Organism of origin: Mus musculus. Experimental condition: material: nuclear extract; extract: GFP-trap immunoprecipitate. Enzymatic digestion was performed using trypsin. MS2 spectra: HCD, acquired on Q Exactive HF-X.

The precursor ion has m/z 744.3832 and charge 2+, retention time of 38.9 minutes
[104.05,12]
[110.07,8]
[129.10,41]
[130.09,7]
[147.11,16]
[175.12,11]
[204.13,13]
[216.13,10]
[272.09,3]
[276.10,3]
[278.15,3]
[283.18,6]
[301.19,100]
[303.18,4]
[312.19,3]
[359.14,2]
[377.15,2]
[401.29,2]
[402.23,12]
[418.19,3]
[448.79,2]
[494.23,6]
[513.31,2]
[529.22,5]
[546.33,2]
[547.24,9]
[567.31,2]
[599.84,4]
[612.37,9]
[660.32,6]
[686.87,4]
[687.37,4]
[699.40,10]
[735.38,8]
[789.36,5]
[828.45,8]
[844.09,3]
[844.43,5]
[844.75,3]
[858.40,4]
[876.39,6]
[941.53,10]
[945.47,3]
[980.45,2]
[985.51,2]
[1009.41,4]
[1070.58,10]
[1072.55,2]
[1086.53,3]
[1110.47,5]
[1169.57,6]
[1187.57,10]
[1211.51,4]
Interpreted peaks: y1+ +K at 147.11, y2+ +G at 204.13, y3+ +P at 301.19, y4+ +T at 402.23, y6+ +PL at 612.37, y7+ +S at 699.40, y8+ +E at 828.45, y9+ +L at 941.53, y10+ +E at 1070.58, y11++ +K at 599.84, y13++ +SS at 686.87, b4+ at 418.19, b5+ +E at 547.24, b6+ +L at 660.32, b7+ +E at 789.36, b8+ +S at 876.39, b10+ +PL at 1086.53, b11+ +T at 1187.57, y1-H2O+ at 129.10, y1-NH3+ at 130.09, y3-H2O+ at 283.18, b3-H2O+ at 272.09, b5-H2O+ at 529.22, b11-H2O+ at 1169.57, precursor-H2O++ at 735.38, int. SK at 216.13, int. PLT at 312.19, y13++ isotope at 687.37
Sequence: DSSKELESPLTPGK
Assignment confidence: almost certain, 99%
Modified residues: none
Elemental formula: C63H106N16O25
Theoretical neutral mass: 1486.7515 Da
Mass error: +0.2 ppm
Explained intensity: 77%
Backbone bonds with an ion: 11 of 13
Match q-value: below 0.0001
Measured neutral mass: 1486.752 Da
Stretches of unproven order: P9-L10